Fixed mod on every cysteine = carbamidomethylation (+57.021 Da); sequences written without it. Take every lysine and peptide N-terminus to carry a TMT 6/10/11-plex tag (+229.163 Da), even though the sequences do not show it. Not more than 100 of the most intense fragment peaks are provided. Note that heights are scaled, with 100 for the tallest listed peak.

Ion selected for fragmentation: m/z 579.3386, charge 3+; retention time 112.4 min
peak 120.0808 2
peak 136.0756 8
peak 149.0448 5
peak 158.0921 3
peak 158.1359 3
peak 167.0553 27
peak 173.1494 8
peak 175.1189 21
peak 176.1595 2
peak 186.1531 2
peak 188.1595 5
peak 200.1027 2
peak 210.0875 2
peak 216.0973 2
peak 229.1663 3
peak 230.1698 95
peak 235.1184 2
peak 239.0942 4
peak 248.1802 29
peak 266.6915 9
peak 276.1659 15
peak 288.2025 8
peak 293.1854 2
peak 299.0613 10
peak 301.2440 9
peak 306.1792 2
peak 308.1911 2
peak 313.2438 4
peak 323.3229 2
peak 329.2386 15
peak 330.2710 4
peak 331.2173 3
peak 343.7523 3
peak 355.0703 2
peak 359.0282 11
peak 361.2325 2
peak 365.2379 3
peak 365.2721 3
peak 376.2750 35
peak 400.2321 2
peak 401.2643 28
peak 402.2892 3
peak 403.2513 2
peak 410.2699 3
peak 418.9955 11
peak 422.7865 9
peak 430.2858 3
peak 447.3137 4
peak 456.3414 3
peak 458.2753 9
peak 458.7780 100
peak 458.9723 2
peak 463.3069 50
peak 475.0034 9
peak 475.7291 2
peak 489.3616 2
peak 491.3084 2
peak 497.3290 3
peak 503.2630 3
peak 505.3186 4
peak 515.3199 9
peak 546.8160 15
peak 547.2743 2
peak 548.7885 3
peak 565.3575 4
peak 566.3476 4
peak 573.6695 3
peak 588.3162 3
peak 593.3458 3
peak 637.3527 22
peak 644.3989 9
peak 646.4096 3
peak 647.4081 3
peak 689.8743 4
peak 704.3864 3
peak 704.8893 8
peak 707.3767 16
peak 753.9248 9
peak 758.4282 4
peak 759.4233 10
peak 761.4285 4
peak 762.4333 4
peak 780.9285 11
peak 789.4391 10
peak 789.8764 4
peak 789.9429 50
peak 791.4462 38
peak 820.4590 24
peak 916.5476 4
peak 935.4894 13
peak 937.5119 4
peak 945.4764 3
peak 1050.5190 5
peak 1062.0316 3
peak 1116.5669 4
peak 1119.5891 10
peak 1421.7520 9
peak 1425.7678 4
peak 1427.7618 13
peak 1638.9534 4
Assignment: VKDDLEDSK
Confidence: 99%
Next best: nothing close
Modifications: only the fixed ones; Elemental formula: C67[13C]12H133N14[15N]3O25; Monoisotopic mass: 1734.9972 Da; Precursor error: -1.9 ppm; Backbone bonds with an ion: 7 of 8; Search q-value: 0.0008; Organism: Homo sapiens; Measured neutral mass: 1734.994 Da; Residues whose order the peaks leave open: E6-D7
Annotation: 230.1698 is whole tag; 301.2440 is a1+; 329.2386 is b1+; 343.7523 is b2++; 376.2750 is y1+; 401.2643 is b3++; 458.7780 is b4++; 463.3069 is y2+; 515.3199 is b5++; 588.3162 is internal KDD; 637.3527 is b7++; 704.3864 is y8++; 707.3767 is y4+; 820.4590 is y5+; 916.5476 is b4+; 935.4894 is y6+; 1050.5190 is y7+

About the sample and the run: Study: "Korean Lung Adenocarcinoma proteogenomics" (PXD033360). Sample: Homo sapiens. The sample: material: lung tissue; clinical group: never-smoker lung adenocarcinoma without EGFR or ALK alteration; extract: tryptic peptides, high-pH reversed-phase fraction, global proteome; fraction: 12. The protease here was trypsin. Precursors were fragmented using HCD; instrument: Q Exactive.